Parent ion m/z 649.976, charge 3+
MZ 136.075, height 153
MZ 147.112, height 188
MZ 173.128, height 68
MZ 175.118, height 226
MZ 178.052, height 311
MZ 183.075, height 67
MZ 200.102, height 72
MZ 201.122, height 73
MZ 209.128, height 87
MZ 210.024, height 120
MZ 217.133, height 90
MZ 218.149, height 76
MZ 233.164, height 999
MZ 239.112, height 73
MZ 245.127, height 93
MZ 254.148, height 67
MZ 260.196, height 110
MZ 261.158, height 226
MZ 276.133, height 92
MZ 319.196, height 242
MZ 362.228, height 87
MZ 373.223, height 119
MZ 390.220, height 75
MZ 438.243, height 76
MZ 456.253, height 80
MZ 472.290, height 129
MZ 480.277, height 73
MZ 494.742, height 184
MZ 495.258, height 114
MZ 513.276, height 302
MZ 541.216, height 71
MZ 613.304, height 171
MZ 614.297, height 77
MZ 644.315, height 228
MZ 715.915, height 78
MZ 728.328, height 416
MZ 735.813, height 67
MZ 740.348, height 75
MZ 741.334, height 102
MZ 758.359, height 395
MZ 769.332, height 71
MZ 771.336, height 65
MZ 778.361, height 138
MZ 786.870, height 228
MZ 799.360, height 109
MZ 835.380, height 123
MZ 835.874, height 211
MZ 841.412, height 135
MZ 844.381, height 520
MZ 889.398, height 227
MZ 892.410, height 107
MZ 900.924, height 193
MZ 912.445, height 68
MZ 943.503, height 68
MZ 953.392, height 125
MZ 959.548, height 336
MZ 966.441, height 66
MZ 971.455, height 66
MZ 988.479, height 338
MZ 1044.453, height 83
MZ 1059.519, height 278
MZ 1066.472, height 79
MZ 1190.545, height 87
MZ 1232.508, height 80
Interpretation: FLDNRINDAMNMGHTAK (confidence 0.99)
Molecular formula: C81H130N26O26S2 | Calculated monoisotopic mass: 1946.9091 Da | Bonds covered: 12 of 16 | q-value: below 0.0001 | Precursor neutral mass: 1946.906 Da
Fragment assignments: a2 = 233.16; y15++ = 844.38; y7 = 758.36; b8 = 988.48; y5 = 513.28; b9 = 1059.52; y3 = 319.20; y6 = 644.32; y14++ = 786.87; y8 = 889.40; b2 = 261.16; y15-NH3++ = 835.87; y16++ = 900.92; y1 = 147.11; b8++ = 494.74; y14-NH3++ = 778.36; y15-H2O++ = 835.38; y7-NH3 = 741.33; y4 = 456.25; y4-H2O = 438.24; y2 = 218.15; y7-H2O = 740.35; internal-HT = 239.11; y2-NH3 = 201.12; b8-NH3 = 971.46

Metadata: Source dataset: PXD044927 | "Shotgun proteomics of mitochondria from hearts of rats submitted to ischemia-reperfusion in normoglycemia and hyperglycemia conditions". The analysed material came from Rattus norvegicus. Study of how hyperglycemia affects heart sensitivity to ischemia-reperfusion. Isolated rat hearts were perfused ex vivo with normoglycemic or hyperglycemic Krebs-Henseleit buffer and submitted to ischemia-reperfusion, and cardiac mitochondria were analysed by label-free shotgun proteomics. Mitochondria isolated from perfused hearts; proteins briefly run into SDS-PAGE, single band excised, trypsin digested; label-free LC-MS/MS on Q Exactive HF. Sample conditions: material: cardiac mitochondria; treatment: ex vivo ischemia-reperfusion; medium: hyperglycemic Krebs-Henseleit buffer. The proteins underwent trypsin digestion. Instrument = Q Exactive HF.